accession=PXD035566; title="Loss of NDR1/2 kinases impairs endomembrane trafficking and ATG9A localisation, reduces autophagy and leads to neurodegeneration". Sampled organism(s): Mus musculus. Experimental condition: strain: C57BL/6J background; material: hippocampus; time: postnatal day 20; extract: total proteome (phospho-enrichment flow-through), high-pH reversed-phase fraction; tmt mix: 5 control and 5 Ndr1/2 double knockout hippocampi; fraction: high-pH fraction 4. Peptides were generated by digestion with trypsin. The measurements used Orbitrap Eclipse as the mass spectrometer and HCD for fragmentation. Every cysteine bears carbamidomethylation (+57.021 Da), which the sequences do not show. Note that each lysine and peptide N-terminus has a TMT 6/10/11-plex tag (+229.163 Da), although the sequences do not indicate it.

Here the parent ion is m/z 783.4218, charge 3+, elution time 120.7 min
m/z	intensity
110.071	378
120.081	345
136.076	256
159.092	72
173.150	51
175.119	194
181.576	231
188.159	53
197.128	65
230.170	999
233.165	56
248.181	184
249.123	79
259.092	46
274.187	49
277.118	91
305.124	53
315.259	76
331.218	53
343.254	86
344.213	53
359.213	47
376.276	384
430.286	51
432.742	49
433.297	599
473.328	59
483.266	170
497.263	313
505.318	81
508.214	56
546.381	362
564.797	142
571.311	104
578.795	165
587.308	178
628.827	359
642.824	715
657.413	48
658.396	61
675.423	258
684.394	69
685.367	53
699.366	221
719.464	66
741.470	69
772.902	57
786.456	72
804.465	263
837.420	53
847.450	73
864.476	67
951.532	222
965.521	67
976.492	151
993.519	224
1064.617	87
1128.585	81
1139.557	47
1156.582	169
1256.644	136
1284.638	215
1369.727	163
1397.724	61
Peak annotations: 376.276 y1 +K, 433.297 y2 +G, 546.381 y3 +L, 675.423 y4 +E, 804.465 y5 +E, 951.532 y6 +F, 1064.617 y7 +L, 331.218 b1 +T, 864.476 b5, 432.742 b5++, 993.519 b6 +E, 497.263 b6++, 1156.582 b7 +Y, 578.795 b7++, 1284.638 b8 +Q, 642.824 b8++, 1397.724 b9 +L, 699.366 b9++, 772.902 b10++ +F, 837.420 b11++ +E, 657.413 y4-H2O, 658.396 y4-NH3, 786.456 y5-H2O, 359.213 b4-H2O++, 847.450 b5-NH3, 976.492 b6-NH3, 1139.557 b7-NH3, 965.521 a6, 1128.585 a7, 1256.644 a8, 1369.727 a9, 249.123 int. FT, 259.092 int. EE, 277.118 int. FE, 120.081 immonium F, 136.076 immonium Y, 230.170 whole tag
Top candidate: TRFTEEYQLFEELGK
Chance of being right: 99%
PTMs: only the fixed ones; Formula: C102[13C]8H168N22[15N]2O32; Precursor mass error: -1.3 ppm; Intensity explained: 70%; Bonds covered: 11 of 14; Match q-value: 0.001; Protein match: Calcium/calmodulin-dependent protein kinase type II subunit alpha (Camk2a, P11798); Taxon: Mus musculus; Observed mass: 2347.244 Da; Termini: one end was not made by the enzyme; Order not shown by the fragments: R2-E5